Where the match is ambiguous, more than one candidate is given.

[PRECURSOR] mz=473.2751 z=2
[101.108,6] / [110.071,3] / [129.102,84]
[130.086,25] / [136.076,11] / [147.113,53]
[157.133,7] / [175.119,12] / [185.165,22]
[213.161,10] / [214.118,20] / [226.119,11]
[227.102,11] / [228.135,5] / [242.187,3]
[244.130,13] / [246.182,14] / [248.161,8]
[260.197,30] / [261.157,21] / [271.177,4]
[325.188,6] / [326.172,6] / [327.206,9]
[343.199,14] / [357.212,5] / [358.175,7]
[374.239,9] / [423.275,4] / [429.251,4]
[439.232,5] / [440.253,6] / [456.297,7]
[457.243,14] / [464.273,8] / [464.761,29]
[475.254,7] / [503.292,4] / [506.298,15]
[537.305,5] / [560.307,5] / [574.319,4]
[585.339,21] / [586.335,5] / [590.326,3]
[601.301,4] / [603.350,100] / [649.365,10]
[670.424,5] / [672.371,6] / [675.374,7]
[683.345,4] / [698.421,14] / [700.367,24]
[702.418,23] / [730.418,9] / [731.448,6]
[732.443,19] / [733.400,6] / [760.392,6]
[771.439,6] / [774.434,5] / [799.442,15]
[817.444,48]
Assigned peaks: 101.11 (a1+) | 129.10 (y1-H2O+) | 130.09 (y1-NH3+) | 136.08 (imm(Y)) | 147.11 (y1+) | 226.12 (b2-H2O+) | 227.10 (b2-NH3+) | 244.13 (b2+) | 246.18 (y2+) | 325.19 (b3-H2O+) | 326.17 (b3-NH3+) | 343.20 (b3+) | 358.18 (PPY internal) | 440.25 (b4+) | 457.24 (VPPY internal) | 464.27 (prec-H2O++) | 464.76 (prec-NH3++) | 506.30 (y4+) | 537.31 (b5+) | 603.35 (y5+) | 672.37 (a6+) | 683.35 (b6-NH3+) | 700.37 (b6+) | 702.42 (y6+) | 771.44 (a7+) | 799.44 (b7+) | 817.44 (y7+)
Assignment: KDVPPYVK
How sure: confident
Modifications: none | Precursor mass error: +2.7 ppm | Explained intensity: 63% | Source protein: Acyl-(Acyl-carrier-protein)--UDP-N-acetylglucosamine O-acyltransferase (Celly_2967, F0RCQ2) | Precursor neutral mass: 944.536 Da | Order taken from the database: none

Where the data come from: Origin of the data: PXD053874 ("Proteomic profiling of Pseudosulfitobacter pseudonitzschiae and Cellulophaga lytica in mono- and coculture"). Species listed for the study: Cellulophaga lytica and Pseudosulfitobacter pseudonitzschiae. Experimental condition: material: cells from agar colonies; medium: RMAR agar (1.2% agar). Digested with trypsin. Instrument used: Orbitrap Exploris 480. Fragmentation used: HCD.